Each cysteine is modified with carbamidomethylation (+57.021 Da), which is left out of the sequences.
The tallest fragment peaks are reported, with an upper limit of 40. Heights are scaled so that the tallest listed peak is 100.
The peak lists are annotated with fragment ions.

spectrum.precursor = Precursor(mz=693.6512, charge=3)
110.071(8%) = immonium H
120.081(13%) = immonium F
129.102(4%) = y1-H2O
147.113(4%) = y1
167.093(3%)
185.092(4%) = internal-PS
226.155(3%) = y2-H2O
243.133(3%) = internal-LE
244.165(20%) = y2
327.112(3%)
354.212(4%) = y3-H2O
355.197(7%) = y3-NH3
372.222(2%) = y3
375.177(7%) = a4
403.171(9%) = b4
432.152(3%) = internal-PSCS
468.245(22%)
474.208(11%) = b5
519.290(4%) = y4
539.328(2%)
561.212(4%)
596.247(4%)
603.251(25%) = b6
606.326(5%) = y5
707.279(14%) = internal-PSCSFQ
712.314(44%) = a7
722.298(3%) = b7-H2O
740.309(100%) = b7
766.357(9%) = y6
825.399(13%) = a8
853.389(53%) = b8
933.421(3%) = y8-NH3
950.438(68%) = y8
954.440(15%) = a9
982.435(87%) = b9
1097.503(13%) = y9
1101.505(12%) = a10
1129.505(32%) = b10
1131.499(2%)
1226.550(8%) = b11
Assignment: [Gln->pyro-Glu]-QPGHAEHLEFPSCSFQPK
Certainty: 99%
PTMs: cyclisation to pyroglutamate on the N-terminus; Error: +0.1 ppm; Share of listed intensity explained: 94%; Backbone bonds with an ion: 14 of 17; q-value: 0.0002; Neutral mass: 2077.932 Da

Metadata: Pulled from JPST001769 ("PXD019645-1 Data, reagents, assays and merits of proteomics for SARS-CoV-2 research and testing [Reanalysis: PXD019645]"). The peptides result from digestion with trypsin. The spectra were recorded on Orbitrap Fusion Lumos.